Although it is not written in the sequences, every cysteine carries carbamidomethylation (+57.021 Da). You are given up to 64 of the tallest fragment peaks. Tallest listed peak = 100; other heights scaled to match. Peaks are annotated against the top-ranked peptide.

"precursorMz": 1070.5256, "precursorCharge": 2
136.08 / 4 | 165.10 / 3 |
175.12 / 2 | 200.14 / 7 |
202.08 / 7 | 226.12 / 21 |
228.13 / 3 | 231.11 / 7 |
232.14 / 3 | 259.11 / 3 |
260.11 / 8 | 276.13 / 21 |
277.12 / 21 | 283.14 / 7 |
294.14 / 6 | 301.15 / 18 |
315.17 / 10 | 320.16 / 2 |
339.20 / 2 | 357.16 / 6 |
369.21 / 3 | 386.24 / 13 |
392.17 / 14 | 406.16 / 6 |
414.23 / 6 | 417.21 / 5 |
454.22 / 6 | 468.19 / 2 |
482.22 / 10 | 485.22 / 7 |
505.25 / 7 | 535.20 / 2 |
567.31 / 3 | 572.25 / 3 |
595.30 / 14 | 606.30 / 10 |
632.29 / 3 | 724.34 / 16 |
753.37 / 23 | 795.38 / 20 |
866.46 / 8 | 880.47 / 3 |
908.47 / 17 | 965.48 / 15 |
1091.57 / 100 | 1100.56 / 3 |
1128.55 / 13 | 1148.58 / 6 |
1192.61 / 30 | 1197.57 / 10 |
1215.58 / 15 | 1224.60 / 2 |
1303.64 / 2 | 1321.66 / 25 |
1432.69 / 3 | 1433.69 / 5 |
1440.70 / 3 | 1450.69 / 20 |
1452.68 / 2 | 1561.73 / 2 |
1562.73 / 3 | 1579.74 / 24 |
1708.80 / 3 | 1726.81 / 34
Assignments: y9 (1091.57); y14 (1726.81); y10 (1192.61); y11 (1321.66); y13 (1579.74); y6 (753.37); FE internal (277.12); PQ internal (226.12); y12 (1450.69); b3 (301.15); y3 (392.17); a4 (386.24); SNI internal (315.17); y5 (606.30); y7 (866.46); y4 (505.25); b3-H2O (283.14); SN internal (202.08); NI-CO internal (200.14); FEE internal (406.16); b4 (414.23); y12-H2O M+1 (1433.69); y14-H2O (1708.80); y12-H2O (1432.69); y2 (232.14); FE-H2O internal (259.11); y13-NH3 (1562.73); NI internal (228.13); y13-H2O (1561.73); y11-H2O (1303.64); FEEE internal (535.20); PQI internal (339.20); y1 (175.12)
Call: VSNIFEEETPQIFTLCGR
Estimated confidence: 99%
Mass error: +2.8 ppm | Intensity explained: 65% | Bond coverage: 14 of 17 | Protein's organism: Cajanus cajan | Order taken from the database: V1-N3, P10-Q11

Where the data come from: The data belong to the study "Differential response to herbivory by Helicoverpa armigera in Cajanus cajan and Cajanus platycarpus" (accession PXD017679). Sample species: Cajanus cajan. Experimental condition: material: leaf. Digestion protease: trypsin. The data come from Q Exactive HF.